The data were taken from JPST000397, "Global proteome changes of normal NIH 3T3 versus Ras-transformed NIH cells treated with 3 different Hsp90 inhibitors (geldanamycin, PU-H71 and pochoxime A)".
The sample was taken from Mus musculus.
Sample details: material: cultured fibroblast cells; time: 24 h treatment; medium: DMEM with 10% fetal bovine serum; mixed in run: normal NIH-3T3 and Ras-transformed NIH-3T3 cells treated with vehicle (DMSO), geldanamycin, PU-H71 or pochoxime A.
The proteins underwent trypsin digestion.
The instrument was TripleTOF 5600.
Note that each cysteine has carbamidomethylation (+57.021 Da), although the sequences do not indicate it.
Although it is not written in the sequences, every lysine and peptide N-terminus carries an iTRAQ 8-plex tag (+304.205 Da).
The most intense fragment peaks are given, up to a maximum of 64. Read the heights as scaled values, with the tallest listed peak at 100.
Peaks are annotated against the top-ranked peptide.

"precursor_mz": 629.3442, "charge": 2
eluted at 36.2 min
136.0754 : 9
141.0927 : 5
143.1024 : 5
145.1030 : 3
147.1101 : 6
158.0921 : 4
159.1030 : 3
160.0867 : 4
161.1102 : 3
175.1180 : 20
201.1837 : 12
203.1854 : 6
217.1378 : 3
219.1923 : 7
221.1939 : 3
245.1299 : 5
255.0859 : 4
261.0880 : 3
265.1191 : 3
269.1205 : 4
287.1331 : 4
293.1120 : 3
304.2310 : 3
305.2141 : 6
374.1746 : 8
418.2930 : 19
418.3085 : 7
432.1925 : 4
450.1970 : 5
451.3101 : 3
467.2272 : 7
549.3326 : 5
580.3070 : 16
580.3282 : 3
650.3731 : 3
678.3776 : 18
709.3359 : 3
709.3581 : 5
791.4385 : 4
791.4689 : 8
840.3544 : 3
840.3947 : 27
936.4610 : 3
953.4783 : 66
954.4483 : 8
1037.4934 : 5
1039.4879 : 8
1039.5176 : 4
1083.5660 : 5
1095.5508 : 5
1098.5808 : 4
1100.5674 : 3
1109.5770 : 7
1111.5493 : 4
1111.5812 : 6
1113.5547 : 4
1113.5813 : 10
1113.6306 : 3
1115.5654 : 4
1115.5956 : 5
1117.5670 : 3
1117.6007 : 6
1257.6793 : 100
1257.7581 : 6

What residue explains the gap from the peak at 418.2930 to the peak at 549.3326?
The gap is 131.0396, which matches methionine (M), residue mass 131.0405.

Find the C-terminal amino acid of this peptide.
R, that is, arginine.

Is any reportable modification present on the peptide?
None.

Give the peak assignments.
1257.6793 (parent), 840.3947 (y6), 175.1180 (y1), 418.2930 (b1), 678.3776 (b3), 580.3070 (y4), 136.0754 (Y immonium), 374.1746 (int(MEL)), 791.4689 (b4), 467.2272 (y3), 305.2141 (cleaved tag), 450.1970 (y3-NH3), 709.3581 (y5), 549.3326 (b2), 1083.5660 (b6), 287.1331 (y2-NH3), 158.0921 (y1-NH3), 650.3731 (a3)

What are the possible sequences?
1. LMELYER, probability 99%

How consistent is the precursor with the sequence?
A theoretical m/z of 629.3444 puts the error at -0.3 ppm.

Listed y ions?
y1, y3, y4, y5 and y6.